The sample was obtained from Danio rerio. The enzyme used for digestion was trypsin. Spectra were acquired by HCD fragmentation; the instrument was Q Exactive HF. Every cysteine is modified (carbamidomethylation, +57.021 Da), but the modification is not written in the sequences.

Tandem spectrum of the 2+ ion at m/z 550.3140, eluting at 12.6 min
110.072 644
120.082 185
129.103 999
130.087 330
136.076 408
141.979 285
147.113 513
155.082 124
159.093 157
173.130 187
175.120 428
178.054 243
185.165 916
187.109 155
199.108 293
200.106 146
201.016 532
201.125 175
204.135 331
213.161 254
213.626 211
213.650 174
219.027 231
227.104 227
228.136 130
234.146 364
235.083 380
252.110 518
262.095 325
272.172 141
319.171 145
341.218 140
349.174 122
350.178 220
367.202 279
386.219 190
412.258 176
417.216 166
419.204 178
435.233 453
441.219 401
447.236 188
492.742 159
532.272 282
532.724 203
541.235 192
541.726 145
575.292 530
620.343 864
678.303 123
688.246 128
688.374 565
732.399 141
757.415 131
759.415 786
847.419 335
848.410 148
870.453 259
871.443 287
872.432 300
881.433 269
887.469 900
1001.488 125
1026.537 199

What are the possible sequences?
#1 LVQAIQQSGR, 0.99

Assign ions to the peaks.
175.12 y1, 185.17 a2, 213.16 b2, 319.17 y3, 341.22 b3, 412.26 b4, 435.23 y8-H2O^2, 447.24 y4, 575.29 y5, 688.37 y6, 759.42 y7, 870.45 y8-NH3, 887.47 y8

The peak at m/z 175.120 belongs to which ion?
It is y1 at m/z 175.120: the last residue (R), charge 1+.

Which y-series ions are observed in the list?
y1, y3, y4, y5, y6, y7 and y8.